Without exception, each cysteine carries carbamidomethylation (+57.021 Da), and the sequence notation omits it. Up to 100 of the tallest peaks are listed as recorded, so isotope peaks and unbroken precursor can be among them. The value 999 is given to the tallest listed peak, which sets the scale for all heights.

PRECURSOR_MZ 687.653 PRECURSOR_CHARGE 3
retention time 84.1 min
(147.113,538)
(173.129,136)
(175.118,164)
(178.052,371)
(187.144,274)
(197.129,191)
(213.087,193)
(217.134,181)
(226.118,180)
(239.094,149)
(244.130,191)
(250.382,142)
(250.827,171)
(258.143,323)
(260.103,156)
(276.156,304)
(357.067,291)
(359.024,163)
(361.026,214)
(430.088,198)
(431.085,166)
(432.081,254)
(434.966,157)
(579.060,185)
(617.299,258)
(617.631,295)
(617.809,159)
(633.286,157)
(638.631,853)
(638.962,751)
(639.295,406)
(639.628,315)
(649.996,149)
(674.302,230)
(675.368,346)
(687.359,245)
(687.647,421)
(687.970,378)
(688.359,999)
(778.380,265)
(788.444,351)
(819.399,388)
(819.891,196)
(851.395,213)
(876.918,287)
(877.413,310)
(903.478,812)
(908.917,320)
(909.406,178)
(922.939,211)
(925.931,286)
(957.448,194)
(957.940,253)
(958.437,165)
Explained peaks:
y17^3	638.631
y8	903.478
y17^3 isotope	638.962
y1	147.113
y17^3 2nd isotope	639.295
y15-CH4SO^2	819.399
y7	788.444
y6	675.368
y2-H2O	258.143
y16^2	908.917
y17^3 3rd isotope	639.628
y16-CH4SO^2 isotope	877.413
y2	276.156
y16-CH4SO^2	876.918
y15^2	851.395
y17^2	957.448
a2	217.134
Match: FPDM[Oxidation]SSAYDKDLSQLAEK [90%]
Molecular formula: C89H137N21O33S
Explained intensity: 44%
Bond coverage: 8 of 17
From protein: Purine nucleoside phosphorylase (BATR1942_10025, A0ABN3ZAJ5)
Position in protein: 151-168
Taxon: Bacillus atrophaeus
Order not fixed by the main ion series: M4-K10, S13-A16

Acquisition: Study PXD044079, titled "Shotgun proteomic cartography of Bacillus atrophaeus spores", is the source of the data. Source organism: Bacillus atrophaeus ATCC 9372. Recorded for this sample: strain: ATCC 9372; material: spores; extract: SDS-PAGE single band, trypsin digest. Digestion of the proteins employed trypsin. MS/MS acquired on Q Exactive HF.